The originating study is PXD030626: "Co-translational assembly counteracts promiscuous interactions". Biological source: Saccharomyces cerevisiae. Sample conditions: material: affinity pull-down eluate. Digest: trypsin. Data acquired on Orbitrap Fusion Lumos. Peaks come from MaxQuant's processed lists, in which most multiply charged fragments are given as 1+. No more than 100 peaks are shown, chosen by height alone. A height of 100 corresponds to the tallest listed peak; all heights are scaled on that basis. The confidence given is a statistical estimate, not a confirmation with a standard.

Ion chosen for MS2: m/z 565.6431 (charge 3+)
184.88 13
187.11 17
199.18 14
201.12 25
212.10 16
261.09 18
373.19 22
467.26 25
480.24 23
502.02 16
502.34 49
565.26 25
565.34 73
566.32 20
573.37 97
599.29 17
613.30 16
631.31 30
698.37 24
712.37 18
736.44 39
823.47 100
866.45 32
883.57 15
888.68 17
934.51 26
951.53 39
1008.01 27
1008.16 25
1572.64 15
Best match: VSAMELLQSYATLLR
Estimated confidence: near certain, 99%
Mods: none
Formula: C75H127N19O23S
Error: +0.1 ppm
Share of listed intensity explained: 48%
Backbone bonds with an ion: 7 of 14
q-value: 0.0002
Source protein: Importin subunit beta-3 (PSE1, P32337)
Location: 676-690
Precursor neutral mass: 1693.907 Da
Order not fixed by the main ion series: V1-S2, A3-L6, T12-R15
Annotated peaks:
y7 823.47
y5 573.37
y4 502.34
y8 951.53
y6 736.44
b6 631.31
y8-H2O^2 467.26
internal ME 261.09
b2 187.11
b6-H2O 613.30